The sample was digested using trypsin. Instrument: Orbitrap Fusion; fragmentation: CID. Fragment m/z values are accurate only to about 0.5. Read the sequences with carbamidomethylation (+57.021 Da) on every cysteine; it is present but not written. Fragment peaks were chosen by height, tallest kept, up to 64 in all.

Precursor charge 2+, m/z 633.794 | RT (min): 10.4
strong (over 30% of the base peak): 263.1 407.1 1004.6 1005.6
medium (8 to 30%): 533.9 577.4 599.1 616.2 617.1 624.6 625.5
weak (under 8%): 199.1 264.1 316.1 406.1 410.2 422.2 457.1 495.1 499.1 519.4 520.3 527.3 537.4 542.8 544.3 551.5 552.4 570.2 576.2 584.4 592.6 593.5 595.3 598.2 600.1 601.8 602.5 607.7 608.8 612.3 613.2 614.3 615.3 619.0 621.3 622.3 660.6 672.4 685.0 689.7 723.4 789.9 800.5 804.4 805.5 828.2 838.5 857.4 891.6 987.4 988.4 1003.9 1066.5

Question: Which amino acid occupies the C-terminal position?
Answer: Methionine, i.e. M.

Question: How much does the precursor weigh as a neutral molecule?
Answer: A neutral mass of 1265.573 Da follows from (m/z − 1.00728) × 2.

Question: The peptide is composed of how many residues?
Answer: Length: 12 residues.

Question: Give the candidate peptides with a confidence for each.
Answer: {"ISGGNDKQGFPM[Oxidation]": "99%"}

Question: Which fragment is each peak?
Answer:
* 263.1 = y2
* 410.2 = y3
* 595.3 = y5
* 723.4 = y6
* 838.5 = y7
* 1066.5 = y10
* 533.9 = y10++
* 544.3 = b6
* 672.4 = b7
* 800.5 = b8
* 857.4 = b9
* 1004.6 = b10
* 527.3 = b6-NH3
* 987.4 = b10-NH3
* 577.4 = y11++ or y5-H2O
* 624.6 = prec-H2O++
* 988.4 = b10-NH3 isotope
* 1005.6 = b10 isotope